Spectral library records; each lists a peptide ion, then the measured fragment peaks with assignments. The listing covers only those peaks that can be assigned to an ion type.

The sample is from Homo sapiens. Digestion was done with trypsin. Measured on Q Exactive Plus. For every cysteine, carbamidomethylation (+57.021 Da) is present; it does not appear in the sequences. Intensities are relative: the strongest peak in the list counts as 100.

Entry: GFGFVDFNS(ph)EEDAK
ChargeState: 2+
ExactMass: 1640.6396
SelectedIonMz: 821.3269
data:
  - mz: 120.081
    intensity: 100
    label: "immonium F"
  - mz: 129.102
    intensity: 9
    label: "y1-H2O"
  - mz: 147.111
    intensity: 8
    label: "y1"
  - mz: 177.102
    intensity: 99
    label: "a2"
  - mz: 205.096
    intensity: 63
    label: "b2"
  - mz: 218.148
    intensity: 30
    label: "y2"
  - mz: 262.119
    intensity: 85
    label: "b3"
  - mz: 333.176
    intensity: 9
    label: "y3"
  - mz: 444.204
    intensity: 10
    label: "y4-H2O"
  - mz: 462.216
    intensity: 12
    label: "y4"
  - mz: 774.318
    intensity: 41
    label: "y7-H3PO4"
  - mz: 921.390
    intensity: 53
    label: "y8-H3PO4"
  - mz: 1036.419
    intensity: 93
    label: "y9-H3PO4"
Est. probability: 99%

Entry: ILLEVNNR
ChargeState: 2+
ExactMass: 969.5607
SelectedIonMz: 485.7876
data:
  - mz: 158.092
    intensity: 2
    label: "y1-NH3"
  - mz: 175.118
    intensity: 13
    label: "y1"
  - mz: 199.180
    intensity: 49
    label: "a2"
  - mz: 215.138
    intensity: 5
    label: "int. LE-CO"
  - mz: 227.174
    intensity: 24
    label: "b2"
  - mz: 243.132
    intensity: 6
    label: "int. LE"
  - mz: 272.134
    intensity: 5
    label: "y2-NH3"
  - mz: 289.162
    intensity: 2
    label: "y2"
  - mz: 386.177
    intensity: 3
    label: "y3-NH3"
  - mz: 403.204
    intensity: 7
    label: "y3"
  - mz: 502.272
    intensity: 31
    label: "y4"
  - mz: 631.315
    intensity: 43
    label: "y5"
  - mz: 744.398
    intensity: 100
    label: "y6"
  - mz: 857.482
    intensity: 22
    label: "y7"
Est. probability: 99%